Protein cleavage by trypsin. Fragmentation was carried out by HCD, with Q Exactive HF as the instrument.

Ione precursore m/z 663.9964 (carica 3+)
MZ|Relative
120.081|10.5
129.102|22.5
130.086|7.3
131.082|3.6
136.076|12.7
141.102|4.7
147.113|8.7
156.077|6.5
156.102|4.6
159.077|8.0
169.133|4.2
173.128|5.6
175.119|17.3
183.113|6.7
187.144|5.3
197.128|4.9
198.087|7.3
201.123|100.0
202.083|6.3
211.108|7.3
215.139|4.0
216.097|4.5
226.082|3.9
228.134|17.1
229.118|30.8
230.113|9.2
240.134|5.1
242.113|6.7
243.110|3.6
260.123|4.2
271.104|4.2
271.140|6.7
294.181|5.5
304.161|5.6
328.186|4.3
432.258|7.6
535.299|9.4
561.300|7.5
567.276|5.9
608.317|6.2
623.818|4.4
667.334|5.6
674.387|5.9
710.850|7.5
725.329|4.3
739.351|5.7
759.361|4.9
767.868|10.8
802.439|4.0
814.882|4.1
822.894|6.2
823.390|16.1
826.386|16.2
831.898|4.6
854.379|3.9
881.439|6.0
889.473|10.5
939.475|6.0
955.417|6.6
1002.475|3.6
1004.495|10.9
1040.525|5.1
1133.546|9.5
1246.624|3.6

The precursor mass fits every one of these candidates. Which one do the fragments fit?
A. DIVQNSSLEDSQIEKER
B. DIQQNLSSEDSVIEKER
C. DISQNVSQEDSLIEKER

Pick A, DIVQNSSLEDSQIEKER. b and y ions that find a matching peak: 19 for A, 7 for B and 10 for C.

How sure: 99%
Fragment assignments:
  175.119 y1
  198.087 int. SQ-H2O
  201.123 a2
  202.083 int. NS
  211.108 b2-H2O
  216.097 int. SQ
  228.134 int. VQ
  229.118 b2
  243.110 int. QN
  304.161 y2
  328.186 b3
  432.258 y3
  561.300 y4
  567.276 y9++
  623.818 y10++
  667.334 y11++
  674.387 y5
  710.850 y12++
  759.361 y13-NH3++
  767.868 y13++
  802.439 y6
  822.894 y14-H2O++
  823.390 y14-NH3++
  831.898 y14++
  881.439 y15++
  889.473 y7
  1004.495 y8
  1133.546 y9
  1246.624 y10